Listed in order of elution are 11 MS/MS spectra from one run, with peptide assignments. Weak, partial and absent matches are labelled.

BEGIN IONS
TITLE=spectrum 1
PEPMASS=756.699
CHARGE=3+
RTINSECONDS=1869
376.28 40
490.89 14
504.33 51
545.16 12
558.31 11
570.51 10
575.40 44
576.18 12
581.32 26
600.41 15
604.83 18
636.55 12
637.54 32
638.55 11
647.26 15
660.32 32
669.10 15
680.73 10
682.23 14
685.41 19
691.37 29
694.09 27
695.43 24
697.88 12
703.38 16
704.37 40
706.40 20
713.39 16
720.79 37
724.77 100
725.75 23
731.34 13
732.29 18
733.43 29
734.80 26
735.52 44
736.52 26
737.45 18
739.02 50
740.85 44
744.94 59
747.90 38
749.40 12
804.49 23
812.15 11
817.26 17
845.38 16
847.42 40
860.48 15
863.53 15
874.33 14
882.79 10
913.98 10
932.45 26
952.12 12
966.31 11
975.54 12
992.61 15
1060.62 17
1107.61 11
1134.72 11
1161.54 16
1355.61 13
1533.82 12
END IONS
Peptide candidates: {"(tmt)-DDSLGSQQTN(deam)EQC(cam)AQK(tmt)": 0.98}
Explained intensity: 35% | Bond coverage: 11 of 15 | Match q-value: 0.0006 | Source protein: Nuclear autoantigen Sp-100 (SP100, P23497) | Residues whose order the peaks leave open: D1-L4, G5-S6
Identified fragments:
y2: 504.33
y4: 735.52
y3: 575.40
b13++: 847.42
y1: 376.28
b4: 660.32
y4 isotope: 736.52
b9++: 581.32
b7: 932.45
b6: 804.49
y8++: 604.83
b8: 1060.62
b9: 1161.54
b11++: 703.38
y9++: 669.10
y6: 992.61
y5: 863.53
b12 or y11-H2O: 1533.82
y3-NH3: 558.31
y7: 1107.61
b14++: 882.79

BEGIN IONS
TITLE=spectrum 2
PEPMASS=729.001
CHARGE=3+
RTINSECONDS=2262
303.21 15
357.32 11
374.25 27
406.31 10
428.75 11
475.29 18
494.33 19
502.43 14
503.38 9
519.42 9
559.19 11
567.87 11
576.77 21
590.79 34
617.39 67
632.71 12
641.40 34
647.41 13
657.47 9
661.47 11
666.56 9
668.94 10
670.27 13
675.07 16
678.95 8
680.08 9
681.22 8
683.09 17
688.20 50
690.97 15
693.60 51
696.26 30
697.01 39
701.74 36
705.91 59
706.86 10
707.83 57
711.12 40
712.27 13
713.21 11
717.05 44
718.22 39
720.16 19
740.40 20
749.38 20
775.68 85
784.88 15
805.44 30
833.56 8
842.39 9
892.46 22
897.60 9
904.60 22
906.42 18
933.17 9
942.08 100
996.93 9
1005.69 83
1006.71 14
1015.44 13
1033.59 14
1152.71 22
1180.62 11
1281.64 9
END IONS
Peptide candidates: {"(tmt)-SSADQSSLM(ox)EESADQAQR": 0.99}
Explained intensity: 63% | Bond coverage: 12 of 17 | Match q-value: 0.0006 | Source protein: Dynamin-2 (DNM2, P50570) | Residues whose order the peaks leave open: S1-A3, D4-S6, Q17-R18
Identified fragments:
b16++: 942.08
y7: 775.68
b8: 1005.69
y5: 617.39
b11++: 705.91
y6: 688.20
b11-H2O++: 697.01
b10++: 641.40
y10++: 590.79
b6: 805.44
y3: 374.25
b9: 1152.71
y8: 904.60
b7: 892.46
b9++: 576.77
b12++: 749.38
b12-H2O++: 740.40
b3: 475.29
b15++: 906.42
y12++: 690.97
y2: 303.21
b13++: 784.88
y9: 1033.59
y4: 502.43
b8 isotope: 1006.71
y11++: 647.41
b9-H2O++: 567.87
y10: 1180.62
y3-NH3: 357.32
b15-H2O++: 897.60
b16-H2O++: 933.17
b14++: 842.39
b10: 1281.64
b14-H2O++: 833.56

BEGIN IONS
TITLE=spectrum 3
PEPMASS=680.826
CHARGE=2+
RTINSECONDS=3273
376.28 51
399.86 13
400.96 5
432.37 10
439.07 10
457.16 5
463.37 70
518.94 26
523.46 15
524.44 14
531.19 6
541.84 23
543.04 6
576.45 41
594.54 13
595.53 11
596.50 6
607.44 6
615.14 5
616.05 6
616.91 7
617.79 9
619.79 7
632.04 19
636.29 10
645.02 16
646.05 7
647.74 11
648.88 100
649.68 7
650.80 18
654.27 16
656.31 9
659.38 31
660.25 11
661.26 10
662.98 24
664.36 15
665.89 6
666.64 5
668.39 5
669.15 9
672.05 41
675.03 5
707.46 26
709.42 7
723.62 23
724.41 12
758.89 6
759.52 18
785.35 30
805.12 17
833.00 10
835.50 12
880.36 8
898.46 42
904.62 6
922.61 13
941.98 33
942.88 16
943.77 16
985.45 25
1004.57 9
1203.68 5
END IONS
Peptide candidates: {"DYC(cam)SQMLSK(tmt)": 0.99}
Explained intensity: 39% | Bond coverage: 7 of 8 | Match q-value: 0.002 | Source protein: Selenocysteine insertion sequence-binding protein 2 (SECISBP2, Q96T21) | Residues whose order the peaks leave open: D1-Y2
Identified fragments:
y2: 463.37
y1: 376.28
b7: 898.46
prec-H2O++: 672.05
y3: 576.45
b6: 785.35
y4: 707.46
b8: 985.45
y7++: 541.84
b5: 654.27
y6: 922.61
y5: 835.50
b5-H2O: 636.29
b3: 439.07
b7-H2O: 880.36
y6-H2O: 904.62

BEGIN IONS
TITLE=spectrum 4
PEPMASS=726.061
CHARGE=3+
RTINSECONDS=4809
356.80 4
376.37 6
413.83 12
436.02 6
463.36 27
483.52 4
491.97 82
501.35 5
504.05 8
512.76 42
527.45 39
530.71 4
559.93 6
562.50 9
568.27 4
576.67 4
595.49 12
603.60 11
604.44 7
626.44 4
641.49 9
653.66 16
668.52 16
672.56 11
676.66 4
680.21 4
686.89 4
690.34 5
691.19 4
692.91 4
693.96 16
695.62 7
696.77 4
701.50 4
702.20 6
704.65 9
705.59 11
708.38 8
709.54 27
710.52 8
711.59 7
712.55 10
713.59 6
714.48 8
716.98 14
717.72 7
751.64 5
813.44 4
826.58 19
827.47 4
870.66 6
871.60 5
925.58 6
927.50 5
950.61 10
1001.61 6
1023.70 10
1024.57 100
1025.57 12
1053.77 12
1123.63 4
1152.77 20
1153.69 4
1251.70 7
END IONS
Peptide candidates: {"(tmt)-VVNVANVGAVPSGQDN(deam)IHR": 0.65, "(tmt)-VVNVANVGAVPSGQ(deam)DNIHR": 0.25}
The site of the modification is ambiguous.
Source protein: AP-3 complex subunit beta-1 (AP3B1, O00203)
Identified fragments (first sequence):
y9: 1024.57
b8++: 491.97
y9++ or y15+++: 512.76
b9++: 527.45
b7++: 463.36
b10: 1152.77
b6: 826.58
b9: 1053.77
b6++: 413.83
y9 isotope: 1025.57
b5: 712.55
y10++: 562.50
b4: 641.49
y9-H2O++: 504.05
y12: 1251.70
b5 isotope: 713.59
b18++: 1001.61
b7: 925.58
y8: 927.50
y12++: 626.44
b10 isotope: 1153.69
y10: 1123.63
b6 isotope: 827.47

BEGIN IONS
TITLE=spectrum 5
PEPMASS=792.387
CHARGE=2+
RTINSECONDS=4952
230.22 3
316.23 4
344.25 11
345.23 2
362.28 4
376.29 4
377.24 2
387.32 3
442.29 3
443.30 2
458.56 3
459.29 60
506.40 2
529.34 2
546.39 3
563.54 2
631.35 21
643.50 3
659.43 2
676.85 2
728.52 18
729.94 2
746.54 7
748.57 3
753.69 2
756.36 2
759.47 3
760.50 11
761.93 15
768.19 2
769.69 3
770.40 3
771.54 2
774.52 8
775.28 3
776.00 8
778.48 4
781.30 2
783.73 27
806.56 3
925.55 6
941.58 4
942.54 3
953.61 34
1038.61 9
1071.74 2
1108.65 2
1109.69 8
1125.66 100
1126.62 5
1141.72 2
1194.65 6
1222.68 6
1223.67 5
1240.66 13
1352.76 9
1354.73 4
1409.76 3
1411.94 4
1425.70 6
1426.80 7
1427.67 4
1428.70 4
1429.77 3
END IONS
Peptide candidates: {"(tmt)-NN(deam)GDFFIANEGR": 0.99}
Explained intensity: 67% | Bond coverage: 9 of 11 | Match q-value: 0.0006 | Source protein: Microspherule protein 1 (MCRS1, Q96EZ8) | Residues whose order the peaks leave open: G3-D4, N9-E10
Identified fragments:
y10: 1125.66
b2: 459.29
y8: 953.61
prec-H2O++: 783.73
b4: 631.35
y11: 1240.66
b1 or y3-NH3: 344.25
b5-H2O: 760.50
b7: 1038.61
b10: 1352.76
b8: 1109.69
b6: 925.55
y11-H2O: 1222.68
y10 isotope: 1126.62
b5: 778.48
a1: 316.23
y5: 546.39
b2-NH3: 442.29
b11: 1409.76
y7: 806.56
y6: 659.43
y5-NH3: 529.34

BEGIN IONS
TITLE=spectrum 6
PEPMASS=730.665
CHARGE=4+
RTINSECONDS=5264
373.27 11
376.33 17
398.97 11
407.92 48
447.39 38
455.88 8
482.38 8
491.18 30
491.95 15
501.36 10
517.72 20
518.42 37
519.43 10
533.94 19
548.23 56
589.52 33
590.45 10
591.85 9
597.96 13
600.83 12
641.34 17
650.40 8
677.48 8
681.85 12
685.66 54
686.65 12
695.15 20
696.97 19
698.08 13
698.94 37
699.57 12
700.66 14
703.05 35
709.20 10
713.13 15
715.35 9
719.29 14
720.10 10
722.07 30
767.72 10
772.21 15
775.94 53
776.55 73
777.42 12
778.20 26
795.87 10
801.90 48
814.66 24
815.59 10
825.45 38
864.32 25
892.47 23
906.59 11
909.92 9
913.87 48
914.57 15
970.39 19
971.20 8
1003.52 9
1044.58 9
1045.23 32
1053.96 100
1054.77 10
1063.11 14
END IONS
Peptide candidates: {"(tmt)-INHSNN(deam)AIVK(tmt)PPEMTPQAAAK(tmt)": 0.45, "(tmt)-INHSN(deam)NAIVK(tmt)PPEMTPQAAAK(tmt)": 0.25, "(tmt)-IN(deam)HSNNAIVK(tmt)PPEMTPQAAAK(tmt)": 0.25}
The site of the modification is ambiguous.
Source protein: Splicing regulatory glutamine/lysine-rich protein 1 (SREK1, Q8WXA9)
Identified fragments (first sequence):
b15++: 1053.96
b8++: 548.23
y11++: 685.66
b10++: 775.94
y13++: 913.87
y6++: 407.92
b18+++: 801.90
b19+++: 825.45
y2: 447.39
y3: 518.42
b15+++: 703.05
y4: 589.52
y12++ or b12-H2O++: 864.32
y6: 814.66
b6-H2O: 892.47
y14++: 970.39
y1: 376.33
y16++: 1063.11
y6 isotope: 815.59
y3 isotope: 519.43
y4 isotope: 590.45
b6++: 455.88

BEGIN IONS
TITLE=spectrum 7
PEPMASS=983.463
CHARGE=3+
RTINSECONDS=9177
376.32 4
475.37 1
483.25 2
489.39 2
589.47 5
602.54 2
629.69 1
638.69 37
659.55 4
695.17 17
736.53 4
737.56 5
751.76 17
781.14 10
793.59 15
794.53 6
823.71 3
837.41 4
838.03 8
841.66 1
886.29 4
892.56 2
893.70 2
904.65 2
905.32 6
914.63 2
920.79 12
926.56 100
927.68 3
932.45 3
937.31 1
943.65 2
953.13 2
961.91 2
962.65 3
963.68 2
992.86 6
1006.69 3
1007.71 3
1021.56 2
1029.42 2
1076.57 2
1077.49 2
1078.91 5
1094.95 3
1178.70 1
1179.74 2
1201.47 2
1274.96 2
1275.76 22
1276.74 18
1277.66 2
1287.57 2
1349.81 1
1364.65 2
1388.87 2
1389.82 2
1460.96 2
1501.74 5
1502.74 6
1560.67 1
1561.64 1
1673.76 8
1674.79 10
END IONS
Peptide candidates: {"(tmt)-GERGPQGPP(ox)GPP(ox)GDDGMRGEDGEIGPR": 0.15, "(tmt)-GERGP(ox)QGPPGPP(ox)GDDGMRGEDGEIGPR": 0.10, "(tmt)-GERGPQGPP(ox)GPPGDDGM(ox)RGEDGEIGPR": 0.05}
The site of the modification is ambiguous.
Identified fragments (first sequence):
b11++: 638.69
b11: 1275.76
b11 isotope: 1276.74
y13++ or b12++: 695.17
b22+++: 793.59
b14++ or y15++: 781.14
y16: 1673.76
b17++: 932.45
y18++: 914.63

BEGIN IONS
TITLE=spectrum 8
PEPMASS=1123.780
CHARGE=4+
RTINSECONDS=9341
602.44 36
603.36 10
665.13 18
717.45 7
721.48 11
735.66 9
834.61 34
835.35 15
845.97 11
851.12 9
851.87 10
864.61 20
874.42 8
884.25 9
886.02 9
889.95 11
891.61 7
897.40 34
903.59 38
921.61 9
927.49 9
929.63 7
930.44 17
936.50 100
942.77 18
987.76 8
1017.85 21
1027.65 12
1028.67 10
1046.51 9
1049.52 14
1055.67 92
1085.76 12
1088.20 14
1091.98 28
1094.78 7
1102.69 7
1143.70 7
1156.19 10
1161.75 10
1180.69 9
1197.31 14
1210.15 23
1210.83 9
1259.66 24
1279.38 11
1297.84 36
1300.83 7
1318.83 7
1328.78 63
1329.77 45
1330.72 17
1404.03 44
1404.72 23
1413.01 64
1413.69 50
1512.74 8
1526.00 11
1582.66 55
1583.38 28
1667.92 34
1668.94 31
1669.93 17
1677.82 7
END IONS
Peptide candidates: {"(tmt)-AAQPAHDSGHGDDESPSTSSGTAGTSSVPELPGFYFDPEK(tmt) at M+1": 0.85}
Explained intensity: 41% | Bond coverage: 11 of 39 | Source protein: DDB1- and CUL4-associated factor 4 (DCAF4, Q8WV16) | Residues whose order the peaks leave open: A1-T22, G24-S26, P29-E30, P32-F34, P38-K40
Identified fragments:
b28++: 1413.01
y9: 1328.78
b31++: 1582.66
y9 isotope: 1329.77
y3: 602.44
y12: 1667.92
y12++: 834.61
y12 isotope: 1668.94
b35+++: 1210.15
b30+++: 1017.85
y5: 864.61
y9++: 665.13
b23++: 1197.31
y6: 1027.65
y18++: 1085.76
y10++: 721.48
b30++: 1526.00
b22++: 1161.75
y3 isotope: 603.36
y13++: 884.25
b9-H2O: 1046.51
y14++: 927.49
y4: 717.45

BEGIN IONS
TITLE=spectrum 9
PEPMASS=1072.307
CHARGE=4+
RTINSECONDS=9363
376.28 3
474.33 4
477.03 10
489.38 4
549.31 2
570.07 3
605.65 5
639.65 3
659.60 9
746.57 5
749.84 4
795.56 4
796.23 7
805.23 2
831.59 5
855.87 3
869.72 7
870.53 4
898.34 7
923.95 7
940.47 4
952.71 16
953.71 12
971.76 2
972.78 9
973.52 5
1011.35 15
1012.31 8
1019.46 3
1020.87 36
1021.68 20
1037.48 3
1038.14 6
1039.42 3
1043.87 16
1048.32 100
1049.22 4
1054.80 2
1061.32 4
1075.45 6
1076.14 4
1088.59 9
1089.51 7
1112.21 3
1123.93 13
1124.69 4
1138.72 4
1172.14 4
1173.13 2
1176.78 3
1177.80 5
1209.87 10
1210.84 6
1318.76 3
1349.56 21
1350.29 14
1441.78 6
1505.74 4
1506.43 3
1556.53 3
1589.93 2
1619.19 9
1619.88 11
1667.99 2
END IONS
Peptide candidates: {"(tmt)-EDK(tmt)PPLAPSGGTEGPEQPPPPC(cam)PSQTGS(ph)PPVGLIK(tmt)": 0.70, "(tmt)-EDK(tmt)PPLAPSGGTEGPEQPPPPC(cam)PS(ph)QTGSPPVGLIK(tmt)": 0.10, "(tmt)-EDK(tmt)PPLAPSGGTEGPEQPPPPC(cam)PSQT(ph)GSPPVGLIK(tmt)": 0.10}
The site of the modification is ambiguous.
Source protein: Ataxin-2-like protein (ATXN2L, Q8WWM7)
Identified fragments (first sequence):
y18-H3PO4++ or y17++: 1020.87
b22++: 1349.56
y7: 952.71
b16++: 1011.35
b18++: 1123.93
y7 isotope: 953.71
b7: 1209.87
y7++: 477.03
b28-H3PO4++: 1619.19
y16++: 972.78
y4: 659.60
b13++: 869.72
b17++: 1075.45
b7 isotope: 1210.84
b7++: 605.65
y13-H3PO4++: 746.57
b3: 831.59
y13++: 795.56
b19++: 1172.14
y2: 489.38
b6: 1138.72
b2: 474.33
y6: 855.87
y1: 376.28
y9: 1176.78
y10++: 639.65
b6++: 570.07
b12++: 805.23
y13: 1589.93

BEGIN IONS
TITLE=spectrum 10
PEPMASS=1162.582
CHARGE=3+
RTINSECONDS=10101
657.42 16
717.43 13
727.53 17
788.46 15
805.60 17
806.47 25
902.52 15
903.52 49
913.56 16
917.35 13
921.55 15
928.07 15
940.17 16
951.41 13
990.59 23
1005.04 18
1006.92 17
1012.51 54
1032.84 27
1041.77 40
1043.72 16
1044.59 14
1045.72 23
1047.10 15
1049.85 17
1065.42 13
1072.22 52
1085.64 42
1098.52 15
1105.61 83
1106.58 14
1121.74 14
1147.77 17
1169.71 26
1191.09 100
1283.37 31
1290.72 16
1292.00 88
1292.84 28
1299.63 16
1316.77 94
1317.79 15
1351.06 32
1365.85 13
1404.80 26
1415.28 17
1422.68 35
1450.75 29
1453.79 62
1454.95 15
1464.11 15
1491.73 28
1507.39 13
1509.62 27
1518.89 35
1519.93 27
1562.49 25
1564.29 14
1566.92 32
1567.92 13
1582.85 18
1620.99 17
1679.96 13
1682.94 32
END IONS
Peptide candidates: {"(tmt)-EVTTGADSN(deam)GEMSPAELLHFQQQQALQVAR": 0.98}
Explained intensity: 64% | Bond coverage: 21 of 29 | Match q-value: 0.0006 | Source protein: Forkhead box protein P4 (FOXP4, Q8IVH2) | Residues whose order the peaks leave open: V2-T3, T4-G5, G10-M12, P14-E16, Q27-V28, A29-R30
Identified fragments:
y21++: 1191.09
y11: 1316.77
y23++: 1292.00
b9: 1105.61
y12: 1453.79
b7: 903.52
b19++: 1085.64
y9: 1041.77
b12: 1422.68
y13: 1566.92
b23++: 1351.06
y23-H2O++: 1283.37
b25++: 1450.75
b13-H2O: 1491.73
b13: 1509.62
y18++: 1032.84
y10: 1169.71
b27-H2O++: 1562.49
b8: 990.59
b28++: 1620.99
y12++: 727.53
b24++: 1415.28
y6: 657.42
y8: 913.56
b6: 788.46
y12 isotope: 1454.95
y11 isotope: 1317.79
y27++: 1464.11
y29++: 1564.29
b9 isotope: 1106.58
y13 isotope: 1567.92
b26++: 1507.39
y14: 1679.96
b5: 717.43

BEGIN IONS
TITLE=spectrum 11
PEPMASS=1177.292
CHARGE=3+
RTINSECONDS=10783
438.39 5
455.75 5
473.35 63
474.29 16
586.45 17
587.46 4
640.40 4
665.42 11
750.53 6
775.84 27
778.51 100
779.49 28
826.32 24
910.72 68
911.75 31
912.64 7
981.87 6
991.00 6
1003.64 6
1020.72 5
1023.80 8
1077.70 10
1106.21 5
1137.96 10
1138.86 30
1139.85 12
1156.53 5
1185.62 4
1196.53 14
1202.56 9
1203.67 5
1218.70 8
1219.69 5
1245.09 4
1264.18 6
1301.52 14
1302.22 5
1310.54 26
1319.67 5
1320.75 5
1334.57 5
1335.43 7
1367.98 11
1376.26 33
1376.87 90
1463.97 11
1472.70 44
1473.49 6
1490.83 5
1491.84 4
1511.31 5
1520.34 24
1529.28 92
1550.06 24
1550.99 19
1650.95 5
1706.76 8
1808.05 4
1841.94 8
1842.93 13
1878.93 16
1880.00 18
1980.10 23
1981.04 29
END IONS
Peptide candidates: {"(tmt)-FSNSIPQSQTGNSETATPTN(deam)VDLPQVIPK(tmt)": 0.65, "(tmt)-FSNSIPQSQTGN(deam)SETATPTNVDLPQVIPK(tmt)": 0.15}
The site of the modification is ambiguous.
Identified fragments (first sequence):
b5: 778.51
b27++: 1529.28
y6: 910.72
y2: 473.35
b26++: 1472.70
y24++: 1376.26
y6 isotope: 911.75
y8: 1138.86
b17 isotope: 1981.04
b5 isotope: 779.49
b23++: 1310.54
b27-H2O++: 1520.34
b17: 1980.10
b16 isotope: 1880.00
y3: 586.45
b16: 1878.93
y2 isotope: 474.29
b21++: 1196.53
y8 isotope: 1139.85
b26-H2O++: 1463.97
b4: 665.42
y24-H2O++: 1367.98
y18++: 1077.70
y7: 1023.80
b14: 1706.76
b9: 1218.70
b7: 1003.64
y22++: 1264.18
a5: 750.53
b12: 1490.83
b6++: 438.39
b10: 1319.67
y17++: 1020.72
b9 isotope: 1219.69
y19++: 1106.21
y20++: 1156.53
b10 isotope: 1320.75
b22-H2O++: 1245.09
b12 isotope: 1491.84
b15: 1808.05
y3 isotope: 587.46

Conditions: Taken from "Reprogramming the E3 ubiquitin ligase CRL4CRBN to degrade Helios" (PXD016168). The material is from Homo sapiens. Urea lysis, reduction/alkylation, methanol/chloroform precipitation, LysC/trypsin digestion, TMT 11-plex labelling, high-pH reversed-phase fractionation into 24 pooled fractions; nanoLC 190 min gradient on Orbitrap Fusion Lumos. The sample: run type: fraction series; strain: Jurkat; material: cells; health: T-cell acute lymphoblastic leukemia cell line; time: 4 hours; tmt channels: vehicle (DMSO) x3, ALV1 1 µM, ALV2 1 µM; fraction: 19. Protein cleavage by trypsin. The peptide ions were fragmented by CID; the mass spectrometer was Orbitrap Fusion Lumos. Low-resolution MS/MS; allow 0.5 m/z on fragment masses.